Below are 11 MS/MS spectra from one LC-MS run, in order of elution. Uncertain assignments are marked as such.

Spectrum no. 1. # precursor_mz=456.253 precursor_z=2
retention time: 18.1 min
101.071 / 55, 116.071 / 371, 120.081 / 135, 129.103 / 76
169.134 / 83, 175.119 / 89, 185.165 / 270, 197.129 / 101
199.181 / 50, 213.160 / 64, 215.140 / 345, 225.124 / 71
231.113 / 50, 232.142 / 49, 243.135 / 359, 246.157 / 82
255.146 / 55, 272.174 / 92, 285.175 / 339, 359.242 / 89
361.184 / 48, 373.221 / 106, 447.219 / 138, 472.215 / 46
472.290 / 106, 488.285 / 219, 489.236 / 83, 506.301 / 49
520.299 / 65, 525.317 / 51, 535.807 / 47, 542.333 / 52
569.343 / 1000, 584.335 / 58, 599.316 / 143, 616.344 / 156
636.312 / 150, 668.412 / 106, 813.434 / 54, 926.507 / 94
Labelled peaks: 120.081 imm. F; 175.119 y1; 215.140 a2; 225.124 b2-18; 243.135 b2; 246.157 y2; 359.242 y3
ID: LEYFLAR
Certainty: good, 85%
PTMs: none
Molecular formula: C44H66N10O11
Calculated monoisotopic mass: 910.4913 Da
From protein: Transcriptional regulator, PadR family (SAMN02745219_02394, A0A1M6IQ05)
Neutral mass: 910.491 Da

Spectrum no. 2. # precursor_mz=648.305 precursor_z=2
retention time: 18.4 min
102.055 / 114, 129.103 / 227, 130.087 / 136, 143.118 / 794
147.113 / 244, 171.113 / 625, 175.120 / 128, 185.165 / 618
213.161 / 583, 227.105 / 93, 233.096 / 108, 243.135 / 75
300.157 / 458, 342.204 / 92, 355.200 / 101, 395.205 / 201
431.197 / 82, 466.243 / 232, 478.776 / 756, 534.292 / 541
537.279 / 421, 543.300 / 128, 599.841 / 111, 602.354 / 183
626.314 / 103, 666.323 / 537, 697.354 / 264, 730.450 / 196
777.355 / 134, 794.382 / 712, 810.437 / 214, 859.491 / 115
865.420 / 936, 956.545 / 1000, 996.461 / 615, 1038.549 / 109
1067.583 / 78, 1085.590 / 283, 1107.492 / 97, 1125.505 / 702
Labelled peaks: no assignments
ID: no peptide assigned
Neutral mass: 1294.595 Da

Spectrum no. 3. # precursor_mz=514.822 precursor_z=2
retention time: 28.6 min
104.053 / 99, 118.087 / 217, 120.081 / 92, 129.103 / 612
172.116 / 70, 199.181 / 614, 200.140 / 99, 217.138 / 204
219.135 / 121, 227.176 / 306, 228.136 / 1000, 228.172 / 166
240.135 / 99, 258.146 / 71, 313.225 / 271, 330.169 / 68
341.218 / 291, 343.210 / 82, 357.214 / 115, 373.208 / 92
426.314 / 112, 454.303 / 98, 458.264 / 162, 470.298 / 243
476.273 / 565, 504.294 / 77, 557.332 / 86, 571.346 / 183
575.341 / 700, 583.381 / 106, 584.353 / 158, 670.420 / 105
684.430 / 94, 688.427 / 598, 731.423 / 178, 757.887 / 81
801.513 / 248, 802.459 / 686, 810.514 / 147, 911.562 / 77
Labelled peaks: 120.081 imm. F; 199.181 a2; 227.176 b2; 343.210 y3; 584.353 y5; 731.423 y6; 802.459 y7
ID: LIAFIQPAR
Certainty: tentative, 60%
Neutral mass: 1027.629 Da

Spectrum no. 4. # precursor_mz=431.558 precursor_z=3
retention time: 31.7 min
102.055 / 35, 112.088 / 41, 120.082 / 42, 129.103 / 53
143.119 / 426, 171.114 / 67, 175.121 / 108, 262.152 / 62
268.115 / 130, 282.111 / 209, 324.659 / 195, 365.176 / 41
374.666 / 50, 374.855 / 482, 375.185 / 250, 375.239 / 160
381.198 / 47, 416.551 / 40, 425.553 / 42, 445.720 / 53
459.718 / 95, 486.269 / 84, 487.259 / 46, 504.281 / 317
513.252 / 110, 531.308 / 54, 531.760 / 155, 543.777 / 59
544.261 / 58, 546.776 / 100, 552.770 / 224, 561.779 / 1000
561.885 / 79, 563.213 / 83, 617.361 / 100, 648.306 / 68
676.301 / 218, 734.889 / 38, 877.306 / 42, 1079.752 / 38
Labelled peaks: no assignments
ID: no peptide assigned
Neutral mass: 1291.652 Da

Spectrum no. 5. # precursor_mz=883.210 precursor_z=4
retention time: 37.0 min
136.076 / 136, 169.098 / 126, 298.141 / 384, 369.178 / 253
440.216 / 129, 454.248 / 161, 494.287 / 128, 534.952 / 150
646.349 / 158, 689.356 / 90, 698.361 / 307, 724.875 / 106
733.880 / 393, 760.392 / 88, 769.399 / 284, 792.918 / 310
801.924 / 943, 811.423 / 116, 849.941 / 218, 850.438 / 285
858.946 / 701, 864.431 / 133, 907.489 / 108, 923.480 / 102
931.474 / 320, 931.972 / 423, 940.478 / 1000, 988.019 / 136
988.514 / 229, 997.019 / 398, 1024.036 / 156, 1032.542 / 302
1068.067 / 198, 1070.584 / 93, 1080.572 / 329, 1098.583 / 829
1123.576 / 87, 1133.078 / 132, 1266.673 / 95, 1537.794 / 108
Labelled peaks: 136.076 imm. Y; 169.098 int. PA; 298.141 int. PAE; 369.178 int. PAEA; 440.216 int. PAEAA; 454.248 y7^2; 494.287 y3; 534.952 y14^3; 646.349 y11^2; 689.356 b13-18^2; 698.361 b13^2; 724.875 b14-18^2; 733.880 b14^2; 760.392 b15-18^2; 769.399 b15^2; 792.918 y14-18^2; 801.924 y14^2; 811.423 y22^3; 849.941 y15-18^2; 850.438 y6; 858.946 y15^2; 907.489 y7; 931.474 y16-18^2; 931.972 y16-17^2; 940.478 y16^2; 988.019 y17-18^2; 988.514 y17-17^2; 997.019 y17^2; 1024.036 y18-17^2; 1032.542 y18^2; 1068.067 y19^2; 1080.572 b10-18; 1098.583 b10; 1123.576 y20-18^2; 1266.673 b12; 1537.794 b15
ID: ETIDELRAGLPAEAALYNPVDVLGDGK[+42.0106]ADRYR
Certainty: good, 90%
PTMs: acetylation on K27
Molecular formula: C154H245N43O52
Calculated monoisotopic mass: 3528.7849 Da
From protein: CoA-binding protein (GFC01_05605, A0A6N7IP32)
Neutral mass: 3528.811 Da

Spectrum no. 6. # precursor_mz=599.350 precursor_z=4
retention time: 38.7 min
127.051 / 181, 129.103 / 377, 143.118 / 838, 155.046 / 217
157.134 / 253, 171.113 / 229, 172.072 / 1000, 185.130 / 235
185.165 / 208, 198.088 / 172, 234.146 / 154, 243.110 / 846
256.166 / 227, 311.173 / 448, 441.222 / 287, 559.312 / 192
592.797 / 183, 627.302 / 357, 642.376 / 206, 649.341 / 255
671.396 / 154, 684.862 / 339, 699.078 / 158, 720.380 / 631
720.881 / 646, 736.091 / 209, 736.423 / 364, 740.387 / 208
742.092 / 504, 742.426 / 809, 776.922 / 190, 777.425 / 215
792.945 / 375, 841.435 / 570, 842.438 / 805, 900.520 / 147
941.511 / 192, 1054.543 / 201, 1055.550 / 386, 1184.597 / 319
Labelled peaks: 129.103 y1-18; 143.118 a2; 171.113 b2; 234.146 y2; 559.312 y5; 642.376 y19^3; 671.396 y13^2; 699.078 y20^3; 742.092 y21^3; 742.426 y21^3 iso1; 900.520 y9
ID: GIEK[+42.0106]AVDKAVEAIKAAAKPVESK
Certainty: fair, 65%
Close rivals: GIEKAVDK[+42.0106]AVEAIKAAAKPVESK (speculative, 25%)
From protein: Chaperonin GroEL (groEL, A0A1M6E6S5)
Neutral mass: 2393.371 Da

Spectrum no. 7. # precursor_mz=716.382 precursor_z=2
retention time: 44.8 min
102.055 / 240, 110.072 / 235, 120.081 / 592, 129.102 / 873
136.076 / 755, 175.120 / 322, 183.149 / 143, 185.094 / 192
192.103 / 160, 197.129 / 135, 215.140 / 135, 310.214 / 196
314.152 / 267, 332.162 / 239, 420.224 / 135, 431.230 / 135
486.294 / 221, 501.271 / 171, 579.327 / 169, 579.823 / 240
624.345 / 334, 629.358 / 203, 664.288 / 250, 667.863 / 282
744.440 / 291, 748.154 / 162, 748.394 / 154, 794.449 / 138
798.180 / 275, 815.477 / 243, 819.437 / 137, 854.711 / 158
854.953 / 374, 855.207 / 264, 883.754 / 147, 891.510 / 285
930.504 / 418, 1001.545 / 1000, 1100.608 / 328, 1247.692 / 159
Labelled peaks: no assignments
ID: unidentified
Neutral mass: 1430.749 Da

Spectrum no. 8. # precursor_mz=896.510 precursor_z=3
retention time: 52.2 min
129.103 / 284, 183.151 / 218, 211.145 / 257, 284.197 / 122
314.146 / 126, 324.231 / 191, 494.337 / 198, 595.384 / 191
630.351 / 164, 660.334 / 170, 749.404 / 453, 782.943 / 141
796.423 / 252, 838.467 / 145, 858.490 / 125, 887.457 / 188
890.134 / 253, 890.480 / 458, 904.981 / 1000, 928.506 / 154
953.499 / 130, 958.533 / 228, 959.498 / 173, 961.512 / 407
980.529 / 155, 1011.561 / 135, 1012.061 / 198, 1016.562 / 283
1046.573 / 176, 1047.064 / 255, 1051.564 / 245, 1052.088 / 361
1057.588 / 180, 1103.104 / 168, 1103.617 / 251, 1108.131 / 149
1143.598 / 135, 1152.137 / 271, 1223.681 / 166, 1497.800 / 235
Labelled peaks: no assignments
ID: no peptide assigned
Neutral mass: 2686.508 Da

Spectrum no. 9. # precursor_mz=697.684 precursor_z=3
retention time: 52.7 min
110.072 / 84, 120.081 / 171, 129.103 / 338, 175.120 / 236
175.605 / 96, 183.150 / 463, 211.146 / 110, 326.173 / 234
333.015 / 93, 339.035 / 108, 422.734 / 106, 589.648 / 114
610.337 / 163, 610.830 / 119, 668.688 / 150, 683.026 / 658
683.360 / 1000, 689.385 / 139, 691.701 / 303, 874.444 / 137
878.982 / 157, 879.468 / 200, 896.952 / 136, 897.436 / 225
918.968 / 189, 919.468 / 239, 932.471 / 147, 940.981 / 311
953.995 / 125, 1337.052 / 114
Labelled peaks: no assignments
ID: unassigned
Neutral mass: 2090.030 Da

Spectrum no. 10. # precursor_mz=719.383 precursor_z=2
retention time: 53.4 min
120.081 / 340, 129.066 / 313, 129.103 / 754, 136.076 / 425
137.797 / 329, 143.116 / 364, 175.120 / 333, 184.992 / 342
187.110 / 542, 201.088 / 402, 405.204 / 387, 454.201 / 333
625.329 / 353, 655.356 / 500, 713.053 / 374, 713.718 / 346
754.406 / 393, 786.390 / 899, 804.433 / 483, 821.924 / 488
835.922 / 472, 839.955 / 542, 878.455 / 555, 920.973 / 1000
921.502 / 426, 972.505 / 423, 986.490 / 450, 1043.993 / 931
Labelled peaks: no assignments
ID: no reliable match
Neutral mass: 1436.751 Da

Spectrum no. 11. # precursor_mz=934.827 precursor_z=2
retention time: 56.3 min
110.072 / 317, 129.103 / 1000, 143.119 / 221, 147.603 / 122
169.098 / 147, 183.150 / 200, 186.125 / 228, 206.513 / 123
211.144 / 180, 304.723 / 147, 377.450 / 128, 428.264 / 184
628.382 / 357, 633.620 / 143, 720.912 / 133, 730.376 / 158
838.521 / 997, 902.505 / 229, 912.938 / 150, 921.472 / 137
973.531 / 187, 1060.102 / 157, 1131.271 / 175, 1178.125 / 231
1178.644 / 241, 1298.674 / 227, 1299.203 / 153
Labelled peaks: no assignments
ID: unassigned
Neutral mass: 1867.639 Da

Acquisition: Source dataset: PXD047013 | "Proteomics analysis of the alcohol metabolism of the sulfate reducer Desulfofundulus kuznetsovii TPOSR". The origin of the sample is Desulfofundulus sp. TPOSR. Recorded for this sample: strain: TPOSR (DSM 110707); genome: GCF_011393055.1; material: cells; treatment: lactate (20 mM) as electron donor; time: mid-exponential phase. Digestion: trypsin. Fragmentation by HCD; spectra measured on Orbitrap Exploris 480.